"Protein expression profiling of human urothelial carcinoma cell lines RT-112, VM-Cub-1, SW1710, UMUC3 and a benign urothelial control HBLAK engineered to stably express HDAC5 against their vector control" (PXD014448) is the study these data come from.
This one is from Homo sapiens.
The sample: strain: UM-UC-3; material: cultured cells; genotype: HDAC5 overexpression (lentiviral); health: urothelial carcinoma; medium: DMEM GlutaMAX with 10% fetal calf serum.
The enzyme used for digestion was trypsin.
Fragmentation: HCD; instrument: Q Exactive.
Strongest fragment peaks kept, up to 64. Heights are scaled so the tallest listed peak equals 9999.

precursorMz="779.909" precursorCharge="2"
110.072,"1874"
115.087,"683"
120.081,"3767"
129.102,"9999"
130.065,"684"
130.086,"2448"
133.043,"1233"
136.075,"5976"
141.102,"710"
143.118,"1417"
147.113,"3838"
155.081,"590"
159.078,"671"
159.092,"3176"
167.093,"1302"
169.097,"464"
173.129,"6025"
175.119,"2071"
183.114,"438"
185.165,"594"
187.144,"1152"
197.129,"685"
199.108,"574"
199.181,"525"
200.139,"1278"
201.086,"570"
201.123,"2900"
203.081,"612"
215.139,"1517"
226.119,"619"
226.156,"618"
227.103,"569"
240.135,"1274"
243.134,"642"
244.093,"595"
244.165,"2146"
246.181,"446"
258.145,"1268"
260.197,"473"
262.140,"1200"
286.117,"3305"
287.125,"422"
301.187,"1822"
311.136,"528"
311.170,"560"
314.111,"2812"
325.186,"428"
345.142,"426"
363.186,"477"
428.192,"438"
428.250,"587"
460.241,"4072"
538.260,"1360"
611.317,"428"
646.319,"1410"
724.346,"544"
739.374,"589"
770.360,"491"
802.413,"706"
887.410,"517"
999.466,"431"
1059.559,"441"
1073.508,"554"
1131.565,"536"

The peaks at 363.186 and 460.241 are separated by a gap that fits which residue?
The residue matching the gap of 97.055 is proline (P), residue mass 97.053.

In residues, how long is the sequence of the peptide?
14 amino acid residues.

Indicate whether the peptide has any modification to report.
No, none to report.

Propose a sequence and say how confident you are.
KAEVTLDGVWPTDK
Certainty: 99%
Other possibilities: -

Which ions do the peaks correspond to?
y1 147.113
y2 262.140
y3 363.186
y4 460.241
y5 646.319
y7 802.413
y10 1131.565
b2 200.139
b4 428.250
y1-H2O 129.102
y1-NH3 130.086
b2-NH3 183.114
b3-H2O 311.170
a3 301.187
W immonium 159.092

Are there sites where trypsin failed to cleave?
The enzyme failed to cut after K1, giving a count of 1.

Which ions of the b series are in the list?
b2 and b4.